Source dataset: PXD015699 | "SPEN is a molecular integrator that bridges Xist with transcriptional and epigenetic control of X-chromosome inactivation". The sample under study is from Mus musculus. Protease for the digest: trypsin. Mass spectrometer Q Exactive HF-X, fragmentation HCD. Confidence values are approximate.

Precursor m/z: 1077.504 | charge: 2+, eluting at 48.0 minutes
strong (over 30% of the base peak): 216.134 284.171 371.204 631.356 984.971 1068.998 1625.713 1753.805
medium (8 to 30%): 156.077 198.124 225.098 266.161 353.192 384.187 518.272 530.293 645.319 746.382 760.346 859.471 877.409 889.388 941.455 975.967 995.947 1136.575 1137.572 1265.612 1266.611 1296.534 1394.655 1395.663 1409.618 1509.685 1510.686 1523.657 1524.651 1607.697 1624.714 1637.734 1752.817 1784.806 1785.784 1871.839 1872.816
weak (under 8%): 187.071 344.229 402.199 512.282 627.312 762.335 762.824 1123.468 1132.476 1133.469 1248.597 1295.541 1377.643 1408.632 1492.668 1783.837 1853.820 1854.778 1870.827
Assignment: GESKKDDEENYLDLFSHK (confidence 0.99)
PTMs: none; Elemental formula: C93H140N24O35; Calculated mass: 2152.9913 Da; Intensity explained: 64%; Backbone bonds with an ion: 14 of 17; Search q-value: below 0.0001; Source protein: KH domain-containing, RNA-binding, signal transduction-associated protein 1 (Khdrbs1, Q60749); Precursor neutral mass: 2152.993 Da; Residues the ladder does not order: G1-E2, S3-K4, H17-K18
Identified fragments:
  284.171 y2
  371.204 y3
  518.272 y4
  631.356 y5
  746.382 y6
  859.471 y7
  1136.575 y9
  1265.612 y10
  1394.655 y11
  1509.685 y12
  1624.714 y13
  1752.817 y14
  187.071 b2
  402.199 b4
  530.293 b5
  645.319 b6
  760.346 b7
  889.388 b8
  1132.476 b10
  1295.541 b11
  1408.632 b12
  1523.657 b13
  762.335 b13++
  1870.827 b16
  266.161 y2-H2O
  353.192 y3-H2O
  1248.597 y10-NH3
  1377.643 y11-NH3
  1492.668 y12-NH3
  1607.697 y13-NH3
  975.967 y16-NH3++
  384.187 b4-H2O
  512.282 b5-H2O
  627.312 b6-H2O
  1853.820 b16-NH3
  995.947 b17-NH3++
  1068.998 prec-NH3++
  198.124 internal-SK-H2O
  216.134 internal-SK
  225.098 internal-SH
  344.229 internal-SKK
  1296.534 b11 isotope